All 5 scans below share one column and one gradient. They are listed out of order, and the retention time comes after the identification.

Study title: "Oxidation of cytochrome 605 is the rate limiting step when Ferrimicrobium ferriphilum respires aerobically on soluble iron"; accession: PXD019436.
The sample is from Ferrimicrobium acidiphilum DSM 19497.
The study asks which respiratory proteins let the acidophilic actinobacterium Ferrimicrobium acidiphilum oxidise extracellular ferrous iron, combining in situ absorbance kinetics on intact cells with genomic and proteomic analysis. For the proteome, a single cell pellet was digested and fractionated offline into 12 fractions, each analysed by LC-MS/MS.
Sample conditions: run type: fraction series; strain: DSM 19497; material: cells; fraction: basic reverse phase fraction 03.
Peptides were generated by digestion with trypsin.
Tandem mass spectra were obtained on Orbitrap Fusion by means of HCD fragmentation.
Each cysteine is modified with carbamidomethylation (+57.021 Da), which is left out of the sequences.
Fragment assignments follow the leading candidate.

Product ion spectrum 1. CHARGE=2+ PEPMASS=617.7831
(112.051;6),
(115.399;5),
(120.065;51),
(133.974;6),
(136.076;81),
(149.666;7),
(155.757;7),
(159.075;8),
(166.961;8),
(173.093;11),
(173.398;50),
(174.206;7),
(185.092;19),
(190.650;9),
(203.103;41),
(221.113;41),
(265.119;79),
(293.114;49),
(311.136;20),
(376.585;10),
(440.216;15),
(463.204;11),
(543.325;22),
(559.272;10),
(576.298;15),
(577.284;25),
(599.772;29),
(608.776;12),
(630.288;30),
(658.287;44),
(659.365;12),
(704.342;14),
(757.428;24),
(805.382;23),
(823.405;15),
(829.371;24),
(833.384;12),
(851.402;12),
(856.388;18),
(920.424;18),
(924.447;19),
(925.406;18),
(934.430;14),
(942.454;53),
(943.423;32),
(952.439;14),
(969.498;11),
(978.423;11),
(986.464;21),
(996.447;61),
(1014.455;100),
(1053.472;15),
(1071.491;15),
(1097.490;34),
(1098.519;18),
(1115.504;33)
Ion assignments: b9 at 1014.455 | imm. Y at 136.076 | a2 at 265.119 | b9-H2O at 996.447 | y9 at 942.454 | y1 at 120.065 | b2 at 293.114 | b5 at 658.287 | y2-H2O at 203.103 | y2 at 221.113 | b10-H2O at 1097.490 | b10 at 1115.504 | b8 at 943.423 | a5 at 630.288 | y6 at 577.284 | y8 at 829.371 | a9 at 986.464 | y9-H2O at 924.447 | b7 at 856.388 | b8-H2O at 925.406 | y10 at 1071.491 | p-H2O++ at 608.776 | b8-H2O++ at 463.204 | internal-AT at 173.093 | y6-H2O at 559.272 | internal-SA at 159.075
Peptide: YEIDHPTSATT
Probability correct: 0.99
Close rivals: -
Retention time: 23.8 min

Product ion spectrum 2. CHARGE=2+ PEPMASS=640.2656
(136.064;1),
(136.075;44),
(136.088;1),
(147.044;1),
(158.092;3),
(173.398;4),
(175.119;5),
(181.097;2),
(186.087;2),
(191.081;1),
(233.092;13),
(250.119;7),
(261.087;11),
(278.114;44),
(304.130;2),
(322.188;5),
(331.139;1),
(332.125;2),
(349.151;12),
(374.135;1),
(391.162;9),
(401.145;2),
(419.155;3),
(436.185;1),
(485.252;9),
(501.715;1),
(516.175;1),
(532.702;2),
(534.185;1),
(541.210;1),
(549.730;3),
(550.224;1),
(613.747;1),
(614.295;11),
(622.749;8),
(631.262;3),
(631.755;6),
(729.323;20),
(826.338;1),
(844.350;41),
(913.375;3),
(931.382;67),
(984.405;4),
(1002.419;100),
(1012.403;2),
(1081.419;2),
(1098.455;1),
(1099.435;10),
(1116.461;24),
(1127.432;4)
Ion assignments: y8 at 1002.419 | y7 at 931.382 | b2 at 278.114 | imm. Y at 136.075 | y6 at 844.350 | y9 at 1116.461 | y5 at 729.323 | b3 at 349.151 | b2-NH3 at 261.087 | y4 at 614.295 | y9-NH3 at 1099.435 | y3 at 485.252 | a2 at 250.119 | p-NH3++ at 631.755 | y2 at 322.188 | y1 at 175.119 | y8-H2O at 984.405 | p-H2O++ at 631.262 | b4-NH3 at 419.155 | y9-H2O++ at 549.730 | y1-NH3 at 158.092 | y7-H2O at 913.375 | internal-NA at 186.087 | b3-NH3 at 332.125 | b5-NH3 at 534.185 | b4 at 436.185 | y6-H2O at 826.338 | y9-NH3++ at 550.224 | y8++ at 501.715 | b3-H2O at 331.139 | y9-H2O at 1098.455
Peptide: YNASDDQ(deam)YFR
Probability correct: 0.99
Close rivals: -
Retention time: 28.3 min

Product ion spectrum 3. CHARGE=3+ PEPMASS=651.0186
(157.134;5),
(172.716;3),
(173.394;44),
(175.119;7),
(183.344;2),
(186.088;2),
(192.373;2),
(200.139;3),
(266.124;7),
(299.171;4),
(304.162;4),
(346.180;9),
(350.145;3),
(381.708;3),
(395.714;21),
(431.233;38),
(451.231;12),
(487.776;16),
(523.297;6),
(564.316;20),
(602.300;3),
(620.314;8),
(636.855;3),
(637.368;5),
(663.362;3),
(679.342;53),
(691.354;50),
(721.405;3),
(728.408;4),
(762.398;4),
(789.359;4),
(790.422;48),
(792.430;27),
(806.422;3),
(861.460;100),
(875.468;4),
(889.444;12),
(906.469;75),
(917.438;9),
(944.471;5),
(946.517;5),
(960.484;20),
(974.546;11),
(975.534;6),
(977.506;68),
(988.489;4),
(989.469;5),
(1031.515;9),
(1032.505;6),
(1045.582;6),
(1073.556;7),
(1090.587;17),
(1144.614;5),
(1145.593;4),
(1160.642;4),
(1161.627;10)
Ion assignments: b10 at 861.460 | y7 at 906.469 | y8 at 977.506 | y5 at 679.342 | b8 at 691.354 | b9 at 790.422 | b10++ at 431.233 | y6 at 792.430 | b9++ at 395.714 | y4 at 564.316 | y8-NH3 at 960.484 | y9 at 1090.587 | b11++ at 487.776 | y7-NH3 at 889.444 | y3 at 451.231 | b11 at 974.546 | y10 at 1161.627 | b8++ at 346.180 | b7 at 620.314 | y1 at 175.119 | b3 at 266.124 | y9-NH3 at 1073.556 | b12++ at 523.297 | b12 at 1045.582 | y2 at 304.162 | internal-LAN at 299.171 | b14++ at 636.855 | a8 at 663.362 | b7-H2O at 602.300 | internal-AN at 186.088
Peptide: AGHPVSAAVALANLDIFER
Probability correct: 0.99
Close rivals: -
Retention time: 42.7 min

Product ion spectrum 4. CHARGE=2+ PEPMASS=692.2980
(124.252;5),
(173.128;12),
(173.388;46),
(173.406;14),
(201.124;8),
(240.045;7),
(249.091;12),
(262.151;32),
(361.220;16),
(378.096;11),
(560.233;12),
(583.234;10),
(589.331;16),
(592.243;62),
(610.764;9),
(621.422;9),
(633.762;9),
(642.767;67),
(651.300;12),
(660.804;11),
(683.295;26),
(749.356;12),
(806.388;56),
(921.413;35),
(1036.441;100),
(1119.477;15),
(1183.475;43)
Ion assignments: y9 at 1036.441 | y11++ at 642.767 | y10++ at 592.243 | y7 at 806.388 | y10 at 1183.475 | y8 at 921.413 | y2 at 262.151 | p-H2O++ at 683.295 | y3 at 361.220 | y5 at 589.331 | y10-CH4SO at 1119.477 | a2 at 173.128 | internal-TM(ox) at 249.091 | y6 at 749.356 | internal-M(ox)DD at 378.096 | y10-H2O++ at 583.234 | y11-H2O++ at 633.762 | y11-CH4SO++ at 610.764 | b2 at 201.124
Peptide: VTM(ox)DDGCDLVSR
Probability correct: 0.99
Close rivals: -
Retention time: 23.7 min

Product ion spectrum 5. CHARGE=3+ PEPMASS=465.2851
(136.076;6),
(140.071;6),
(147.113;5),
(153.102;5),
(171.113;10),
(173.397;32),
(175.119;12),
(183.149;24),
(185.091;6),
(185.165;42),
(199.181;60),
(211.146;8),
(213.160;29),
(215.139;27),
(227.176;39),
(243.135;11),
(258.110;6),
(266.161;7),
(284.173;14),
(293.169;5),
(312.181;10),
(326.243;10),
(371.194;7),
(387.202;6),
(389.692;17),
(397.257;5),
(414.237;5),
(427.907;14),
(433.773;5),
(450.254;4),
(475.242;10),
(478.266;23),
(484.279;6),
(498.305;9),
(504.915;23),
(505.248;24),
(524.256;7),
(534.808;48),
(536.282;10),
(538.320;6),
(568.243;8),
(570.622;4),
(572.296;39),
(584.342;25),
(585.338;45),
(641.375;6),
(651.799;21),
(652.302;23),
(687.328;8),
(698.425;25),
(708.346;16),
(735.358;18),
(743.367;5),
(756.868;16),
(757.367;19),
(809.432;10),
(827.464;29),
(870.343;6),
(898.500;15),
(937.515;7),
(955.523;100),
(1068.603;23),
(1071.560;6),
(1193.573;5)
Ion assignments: y9 at 955.523 | a2 at 199.181 | y10++ at 534.808 | y5 at 585.338 | internal-LV-CO at 185.165 | b2 at 227.176 | internal-LV at 213.160 | y7 at 827.464 | internal-TI at 215.139 | y6 at 698.425 | y11++ at 584.342 | y9++ at 478.266 | y10 at 1068.603 | y8 at 898.500 | y2 at 284.173 | internal-Q(deam)L at 243.135 | internal-LG at 171.113 | b3 at 326.243 | y4 at 498.305 | y2-H2O at 266.161 | internal-LGAQ(deam) at 371.194 | y9-H2O at 937.515 | internal-GAQ(deam) at 258.110 | y3 at 397.257 | y5++ at 293.169 | y7++ at 414.237 | y1 at 147.113
Peptide: ILVLGAQ(deam)LSTIHK
Probability correct: 0.99
Close rivals: -
Retention time: 36.2 min